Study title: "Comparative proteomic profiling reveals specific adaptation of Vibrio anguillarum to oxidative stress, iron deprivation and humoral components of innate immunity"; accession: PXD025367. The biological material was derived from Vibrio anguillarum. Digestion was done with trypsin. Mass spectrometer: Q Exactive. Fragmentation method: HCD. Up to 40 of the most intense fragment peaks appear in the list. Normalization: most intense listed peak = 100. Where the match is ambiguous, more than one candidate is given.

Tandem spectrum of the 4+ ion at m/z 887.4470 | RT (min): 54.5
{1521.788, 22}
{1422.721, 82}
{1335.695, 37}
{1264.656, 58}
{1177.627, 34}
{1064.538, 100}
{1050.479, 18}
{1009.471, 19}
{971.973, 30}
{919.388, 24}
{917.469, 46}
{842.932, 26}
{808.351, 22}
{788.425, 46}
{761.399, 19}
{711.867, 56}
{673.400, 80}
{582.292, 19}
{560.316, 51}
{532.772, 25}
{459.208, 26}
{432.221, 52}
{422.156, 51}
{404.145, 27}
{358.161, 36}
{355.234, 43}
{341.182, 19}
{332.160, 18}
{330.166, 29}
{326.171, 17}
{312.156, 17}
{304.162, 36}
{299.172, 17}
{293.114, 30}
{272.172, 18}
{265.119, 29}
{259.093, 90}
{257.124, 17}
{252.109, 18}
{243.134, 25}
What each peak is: 243.134 internal-LE | 252.109 internal-NH | 257.124 internal-QGA | 259.093 internal-EE | 265.119 internal-EY-CO | 293.114 internal-EY | 299.172 internal-LQG | 304.162 y2 | 312.156 internal-ETV-H2O | 330.166 internal-ETV | 355.234 b3 | 358.161 internal-VEE | 404.145 internal-EEY-H2O | 422.156 internal-EEY | 432.221 y3 | 459.208 internal-ETVE | 532.772 y8²⁺ | 560.316 y4 | 673.400 y5 | 711.867 y12²⁺ | 761.399 y13²⁺ | 788.425 y6 | 842.932 y14²⁺ | 917.469 y7 | 971.973 y16²⁺ | 1064.538 y8 | 1177.627 y9 | 1264.656 y10 | 1335.695 y11 | 1422.721 y12 | 1521.788 y13
Peptide candidates:
* ILQGAWNHNQLETVEEYVSASLFEDLKQER | confident
Mods: none | Molecular formula: C157H240N42O52 | Calculated mass: 3545.7427 Da | Precursor error: +4.6 ppm | Intensity explained: 88% | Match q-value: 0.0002 | Order not shown by the fragments: I1-Q3, G4-V14, E29-R30